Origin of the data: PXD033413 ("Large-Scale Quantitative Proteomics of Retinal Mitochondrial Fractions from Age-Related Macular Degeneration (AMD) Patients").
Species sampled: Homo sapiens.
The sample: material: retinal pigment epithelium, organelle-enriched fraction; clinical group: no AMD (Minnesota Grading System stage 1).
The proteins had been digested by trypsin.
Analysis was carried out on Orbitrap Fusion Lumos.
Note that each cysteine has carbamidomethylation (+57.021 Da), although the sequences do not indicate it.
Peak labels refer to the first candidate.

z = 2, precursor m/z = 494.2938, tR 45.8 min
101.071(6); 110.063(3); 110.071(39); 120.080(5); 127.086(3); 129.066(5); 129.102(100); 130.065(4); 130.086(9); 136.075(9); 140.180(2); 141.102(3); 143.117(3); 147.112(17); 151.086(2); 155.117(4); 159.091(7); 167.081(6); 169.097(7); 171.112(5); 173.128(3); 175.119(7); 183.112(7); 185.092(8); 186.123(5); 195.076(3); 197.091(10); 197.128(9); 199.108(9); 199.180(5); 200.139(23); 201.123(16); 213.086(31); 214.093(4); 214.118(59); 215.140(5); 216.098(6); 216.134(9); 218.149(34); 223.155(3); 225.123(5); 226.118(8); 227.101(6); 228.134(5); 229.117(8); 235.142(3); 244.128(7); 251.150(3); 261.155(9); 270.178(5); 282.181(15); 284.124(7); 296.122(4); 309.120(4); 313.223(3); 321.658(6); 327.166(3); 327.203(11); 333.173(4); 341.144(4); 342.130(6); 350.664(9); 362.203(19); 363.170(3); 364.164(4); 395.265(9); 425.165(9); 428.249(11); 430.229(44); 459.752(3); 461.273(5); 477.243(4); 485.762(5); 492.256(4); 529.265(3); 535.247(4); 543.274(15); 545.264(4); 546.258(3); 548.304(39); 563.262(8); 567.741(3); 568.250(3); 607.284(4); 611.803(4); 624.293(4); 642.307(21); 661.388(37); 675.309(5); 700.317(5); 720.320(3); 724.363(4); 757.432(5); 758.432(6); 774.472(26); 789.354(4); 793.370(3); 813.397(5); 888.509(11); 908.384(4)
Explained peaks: 147.112 = y1, 261.155 = y2, 362.203 = y3, 461.273 = y4, 548.304 = y5, 661.388 = y6, 774.472 = y7, 888.509 = y8, 214.118 = b2, 327.203 = b3, 129.102 = y1-H2O, 130.086 = y1-NH3, 244.128 = y2-NH3, 197.091 = b2-NH3, 186.123 = a2, 428.249 = internal NIIS
Ranked matches:
#1 VNIISVTNK (99%)
Molecular formula: C43H78N12O14
Calculated mass: 986.5760 Da
Error: -3.0 ppm
Matched intensity: 38%
Backbone bonds with an ion: 8 of 8
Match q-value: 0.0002
Protein: Eukaryotic translation initiation factor 2A (EIF2A, Q9BY44)
Residues: 59-67
Protein's organism: Homo sapiens
Observed mass: 986.573 Da
Residues whose order the peaks leave open: none